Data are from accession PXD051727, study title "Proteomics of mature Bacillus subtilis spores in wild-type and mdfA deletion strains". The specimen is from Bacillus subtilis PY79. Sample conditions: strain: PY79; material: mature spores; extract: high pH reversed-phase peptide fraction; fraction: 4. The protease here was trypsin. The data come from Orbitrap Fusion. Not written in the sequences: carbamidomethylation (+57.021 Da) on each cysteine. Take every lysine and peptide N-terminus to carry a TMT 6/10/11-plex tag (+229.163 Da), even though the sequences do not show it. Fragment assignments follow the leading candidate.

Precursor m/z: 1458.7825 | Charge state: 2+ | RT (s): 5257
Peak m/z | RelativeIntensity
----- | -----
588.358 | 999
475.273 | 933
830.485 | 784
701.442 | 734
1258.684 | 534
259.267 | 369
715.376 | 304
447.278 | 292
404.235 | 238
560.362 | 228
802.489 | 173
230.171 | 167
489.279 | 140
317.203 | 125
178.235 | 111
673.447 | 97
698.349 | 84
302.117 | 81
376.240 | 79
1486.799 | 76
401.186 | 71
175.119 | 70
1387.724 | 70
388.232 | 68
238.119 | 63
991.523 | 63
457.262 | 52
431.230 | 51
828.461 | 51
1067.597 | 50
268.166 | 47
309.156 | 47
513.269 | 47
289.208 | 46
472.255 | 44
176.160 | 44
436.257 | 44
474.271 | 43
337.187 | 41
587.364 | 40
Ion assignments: y1 = 175.119 | y4 = 388.232 | y5 = 489.279 | y7 = 715.376 | y8 = 828.461 | y9 = 991.523 | y12 = 1258.684 | y13 = 1387.724 | y14 = 1486.799 | b1 = 317.203 | b2 = 404.235 | b3 = 475.273 | b4 = 588.358 | b5 = 701.442 | b6 = 830.485 | y5-NH3 = 472.255 | y7-NH3 = 698.349 | b3-H2O = 457.262 | b9-CH4SO = 1067.597 | a1 = 289.208 | a2 = 376.240 | a3 = 447.278 | a4 = 560.362 | a5 = 673.447 | a6 = 802.489 | int PGI = 268.166 | int PGM[+15.9949] = 302.117 | int PGM[+15.9949]V = 401.186 | int PGIY = 431.230 | whole tag = 230.171
Best candidate: SSAILEPGM[+15.9949]VVTVEPGIYIPETGGVR, confident, 99%
Modifications: oxidation on M9
Theoretical neutral mass: 2915.5517 Da
Share of listed intensity explained: 89%
Precursor neutral mass: 2915.550 Da
Residues whose order the peaks leave open: P7-T12, P15-I17, P20-E21, G23-V25